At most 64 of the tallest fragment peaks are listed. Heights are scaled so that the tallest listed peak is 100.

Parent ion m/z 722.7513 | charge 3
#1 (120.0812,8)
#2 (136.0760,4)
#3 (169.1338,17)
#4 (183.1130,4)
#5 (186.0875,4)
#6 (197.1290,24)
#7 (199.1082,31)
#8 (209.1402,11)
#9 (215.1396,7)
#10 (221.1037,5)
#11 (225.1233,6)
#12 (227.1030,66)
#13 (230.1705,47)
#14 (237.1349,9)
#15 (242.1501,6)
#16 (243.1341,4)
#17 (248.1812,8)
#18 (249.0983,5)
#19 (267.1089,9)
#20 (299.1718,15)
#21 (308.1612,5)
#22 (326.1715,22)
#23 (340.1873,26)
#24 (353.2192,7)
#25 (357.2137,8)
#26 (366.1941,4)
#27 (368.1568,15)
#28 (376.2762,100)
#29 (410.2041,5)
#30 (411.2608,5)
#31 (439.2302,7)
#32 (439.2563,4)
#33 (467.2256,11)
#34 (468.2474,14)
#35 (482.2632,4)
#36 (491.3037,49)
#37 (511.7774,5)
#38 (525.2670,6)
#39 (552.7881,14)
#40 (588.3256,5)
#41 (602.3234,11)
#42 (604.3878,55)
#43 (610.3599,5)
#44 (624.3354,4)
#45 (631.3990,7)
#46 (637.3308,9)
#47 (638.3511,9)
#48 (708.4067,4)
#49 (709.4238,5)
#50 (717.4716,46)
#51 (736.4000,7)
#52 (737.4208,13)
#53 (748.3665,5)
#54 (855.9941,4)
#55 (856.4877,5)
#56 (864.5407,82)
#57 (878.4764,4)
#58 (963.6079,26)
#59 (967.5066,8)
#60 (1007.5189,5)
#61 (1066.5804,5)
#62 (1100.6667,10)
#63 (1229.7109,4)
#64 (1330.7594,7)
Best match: VPELQGLVTEHVFLLDK[+229.1629] - 99%
Modified residues: a TMT 6/10/11-plex tag on K17
Chemical formula: C98[13C]4H165N22[15N]O28
Mass error: +1.0 ppm
Bond coverage: 14 of 16
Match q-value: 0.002
Source protein: E3 ubiquitin-protein ligase RNF213 (RNF213, Q63HN8)
Location: 3941-3957
Order not shown by the fragments: V1-P2, Q5-G6
Peak annotations:
imm. F: 120.0812
a2: 169.1338
int(QG): 186.0875
b2: 197.1290
int(PE-CO): 199.1082
int(HV-CO): 209.1402
int(EL-CO): 215.1396
int(EL-H2O): 225.1233
int(PE): 227.1030
cleaved tag: 230.1705
int(HV): 237.1349
int(LQ): 242.1501
int(EL): 243.1341
int(EH-H2O): 249.0983
int(EH): 267.1089
int(LQG): 299.1718
b3-H2O: 308.1612
b3: 326.1715
int(PEL): 340.1873
int(TEH): 368.1568
y1: 376.2762
a4: 411.2608
b4: 439.2563
int(VTEH): 467.2256
int(PELQ): 468.2474
y2: 491.3037
int(PELQG): 525.2670
b11^2: 602.3234
y3: 604.3878
b6: 624.3354
int(PELQGL): 638.3511
a7: 709.4238
y4: 717.4716
b7: 737.4208
y13-NH3^2: 855.9941
y5: 864.5407
y6: 963.6079
b10: 1066.5804
y7: 1100.6667
y8: 1229.7109
y9: 1330.7594

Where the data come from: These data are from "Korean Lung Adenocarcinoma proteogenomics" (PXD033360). Organism of origin: Homo sapiens. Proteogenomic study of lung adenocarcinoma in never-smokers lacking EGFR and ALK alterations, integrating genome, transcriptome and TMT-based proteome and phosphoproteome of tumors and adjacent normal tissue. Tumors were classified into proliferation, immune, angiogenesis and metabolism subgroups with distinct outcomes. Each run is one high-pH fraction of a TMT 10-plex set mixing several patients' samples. Sample conditions: material: lung tissue; clinical group: never-smoker lung adenocarcinoma without EGFR or ALK alteration; extract: tryptic peptides, high-pH reversed-phase fraction, global proteome; fraction: 16. The peptides result from digestion with trypsin. Acquired on Q Exactive with HCD.